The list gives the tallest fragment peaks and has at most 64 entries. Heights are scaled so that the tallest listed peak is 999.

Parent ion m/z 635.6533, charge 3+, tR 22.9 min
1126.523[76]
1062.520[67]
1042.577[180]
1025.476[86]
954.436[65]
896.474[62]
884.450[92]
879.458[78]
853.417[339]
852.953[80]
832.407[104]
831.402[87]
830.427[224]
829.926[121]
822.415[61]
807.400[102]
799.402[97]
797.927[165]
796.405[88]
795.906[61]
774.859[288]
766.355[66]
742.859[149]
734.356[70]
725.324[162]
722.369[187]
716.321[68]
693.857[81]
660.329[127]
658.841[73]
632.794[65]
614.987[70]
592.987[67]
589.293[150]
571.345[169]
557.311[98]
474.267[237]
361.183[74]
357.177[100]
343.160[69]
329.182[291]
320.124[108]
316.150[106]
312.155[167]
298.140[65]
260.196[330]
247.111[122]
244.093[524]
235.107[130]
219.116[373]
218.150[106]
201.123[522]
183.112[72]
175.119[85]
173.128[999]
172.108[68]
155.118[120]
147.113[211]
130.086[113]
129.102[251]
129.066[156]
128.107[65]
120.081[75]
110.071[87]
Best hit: M[Oxidation]VEM[Oxidation]LNRGEELPVDLK
P(correct): 0.90
Precursor mass error: -0.1 ppm
Matched intensity: 25%
Bonds covered: 5 of 15
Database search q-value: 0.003
Fragment annotation: y1 at 147.11 | y2 at 260.20 | y5 at 571.35 | y14++ at 829.93 | y15++ at 879.46 | b2 at 247.11 | y1-H2O at 129.10 | y1-NH3 at 130.09 | y14-CH4SO++ at 797.93 | b2-CH4SO at 183.11 | b3-CH4SO at 312.16 | a2 at 219.12 | y14++ isotope at 830.43
Probably mixed in: AGDIVGEHTAM[Oxidation]FADIGER (3+, m/z 635.63): b2 at 129.07 | y1 at 175.12 | b3 at 244.09 | b4 at 357.18 | y3 at 361.18 | y4 at 474.27 | y5 at 589.29 | y6 at 660.33 | y7 at 807.40 | y8 at 954.44 | y9 at 1025.48 | y10 at 1126.52

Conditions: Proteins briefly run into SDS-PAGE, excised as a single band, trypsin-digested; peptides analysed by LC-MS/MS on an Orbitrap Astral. The proteins had been digested by trypsin. Spectra from Orbitrap Astral.